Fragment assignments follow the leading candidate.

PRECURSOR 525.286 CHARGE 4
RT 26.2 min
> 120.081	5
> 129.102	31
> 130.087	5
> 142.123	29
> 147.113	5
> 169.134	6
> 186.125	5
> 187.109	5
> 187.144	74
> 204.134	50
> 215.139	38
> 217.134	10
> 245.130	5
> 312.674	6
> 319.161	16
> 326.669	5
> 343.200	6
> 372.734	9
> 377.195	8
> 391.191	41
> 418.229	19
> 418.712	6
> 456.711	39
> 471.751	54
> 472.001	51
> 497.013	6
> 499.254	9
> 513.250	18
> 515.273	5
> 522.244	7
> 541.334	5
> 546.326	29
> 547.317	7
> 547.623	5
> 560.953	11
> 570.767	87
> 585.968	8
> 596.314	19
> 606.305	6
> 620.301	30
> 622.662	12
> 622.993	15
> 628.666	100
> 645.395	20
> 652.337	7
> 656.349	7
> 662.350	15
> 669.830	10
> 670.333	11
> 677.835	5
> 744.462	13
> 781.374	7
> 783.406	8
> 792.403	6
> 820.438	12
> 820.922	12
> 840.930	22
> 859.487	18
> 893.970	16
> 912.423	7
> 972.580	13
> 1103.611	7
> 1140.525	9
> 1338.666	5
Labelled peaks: 147.113 [y(1)] | 204.134 [y(2)] | 319.161 [y(3)] | 418.229 [y(4)] | 546.326 [y(5)] | 645.395 [y(6)] | 744.462 [y(7)] | 372.734 [y(7)++] | 859.487 [y(8)] | 972.580 [y(9)] | 1103.611 [y(10)] | 820.438 [y(14)++] | 893.970 [y(15)++] | 596.314 [y(15)+++] | 628.666 [y(16)+++] | 471.751 [y(16)++++] | 662.350 [y(17)+++] | 497.013 [y(17)++++] | 215.139 [b(2)] | 677.835 [b(11)++] | 129.102 [y(1)-H2O] | 130.087 [y(1)-NH3] | 186.125 [y(2)-H2O] | 187.109 [y(2)-NH3] | 187.144 [a(2)] | 217.134 [internal-PF-CO] | 245.130 [internal-PF] | 343.200 [internal-KVD] | 515.273 [internal-PFNR] | 652.337 [internal-PFNRH] | 781.374 [internal-PFNRHE] | 120.081 [Imm-F] | 472.001 [y(16)++++ isotope]
Call: ITPFNRHEMLDVVKVDGK (0.99)
PTMs: none; Formula: C93H152N26O27S; Share of listed intensity explained: 60%; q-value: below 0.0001; Observed mass: 2097.115 Da; Residues the ladder does not order: N5-E8

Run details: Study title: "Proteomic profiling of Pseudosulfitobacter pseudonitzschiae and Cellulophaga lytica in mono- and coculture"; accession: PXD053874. Species in the dataset: Cellulophaga lytica and Pseudosulfitobacter pseudonitzschiae. Recorded for this sample: material: cells from agar colonies; medium: RMAR agar (1.2% agar). The protease here was trypsin. Instrument = Orbitrap Exploris 480; fragmentation = HCD.